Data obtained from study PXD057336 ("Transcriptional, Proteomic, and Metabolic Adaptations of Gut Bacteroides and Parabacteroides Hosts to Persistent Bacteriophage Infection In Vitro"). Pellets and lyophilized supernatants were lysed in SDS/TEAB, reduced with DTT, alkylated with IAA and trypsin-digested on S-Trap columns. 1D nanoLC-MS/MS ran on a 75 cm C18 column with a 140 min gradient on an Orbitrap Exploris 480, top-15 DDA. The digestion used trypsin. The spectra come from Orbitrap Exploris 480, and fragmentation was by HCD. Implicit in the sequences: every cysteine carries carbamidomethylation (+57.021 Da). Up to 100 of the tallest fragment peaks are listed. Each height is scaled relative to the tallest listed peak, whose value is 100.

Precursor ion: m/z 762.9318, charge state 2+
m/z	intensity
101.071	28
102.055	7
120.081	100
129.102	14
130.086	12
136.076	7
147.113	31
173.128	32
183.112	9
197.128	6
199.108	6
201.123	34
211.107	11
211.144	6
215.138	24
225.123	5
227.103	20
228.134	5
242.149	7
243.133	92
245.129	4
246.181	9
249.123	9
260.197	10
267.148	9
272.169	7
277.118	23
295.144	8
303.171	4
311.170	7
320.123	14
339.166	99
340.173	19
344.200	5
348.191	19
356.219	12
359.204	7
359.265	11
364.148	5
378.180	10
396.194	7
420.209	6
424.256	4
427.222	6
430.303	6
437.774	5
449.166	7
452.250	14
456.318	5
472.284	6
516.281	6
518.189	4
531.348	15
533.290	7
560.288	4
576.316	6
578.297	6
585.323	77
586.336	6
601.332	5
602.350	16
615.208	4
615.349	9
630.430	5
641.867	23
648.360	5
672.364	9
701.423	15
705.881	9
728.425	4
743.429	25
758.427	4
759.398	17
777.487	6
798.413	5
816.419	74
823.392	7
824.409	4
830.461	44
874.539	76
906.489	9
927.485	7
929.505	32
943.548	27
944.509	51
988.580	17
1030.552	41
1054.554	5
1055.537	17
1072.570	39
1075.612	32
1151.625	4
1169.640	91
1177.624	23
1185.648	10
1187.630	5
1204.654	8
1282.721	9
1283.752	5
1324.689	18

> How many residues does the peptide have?
14 residues.

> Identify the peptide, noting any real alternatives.
IELPEISPILGSEK, 99%

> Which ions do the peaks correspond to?
102.055 is Imm-E | 129.102 is y1-H2O | 130.086 is y1-NH3 | 147.113 is y1 | 215.138 is a2 | 225.123 is b2-H2O | 243.133 is b2 | 356.219 is b3 | 420.209 is y4 | 533.290 is y5 | 576.316 is y11-H2O^2 | 585.323 is y11^2 | 641.867 is y12^2 | 743.429 is y7 | 830.461 is y8 | 943.548 is y9 | 1151.625 is y11-H2O | 1169.640 is y11 | 1282.721 is y12
Probable second peptide in the scan: GDFESNPFVTAVLK [z=2] - 260.197 is y2 | 320.123 is b3 | 359.265 is y3 | 430.303 is y4 | 449.166 is b4 | 531.348 is y5 | 777.487 is y7 | 874.539 is y8 | 988.580 is y9 | 1075.612 is y10 | 1204.654 is y11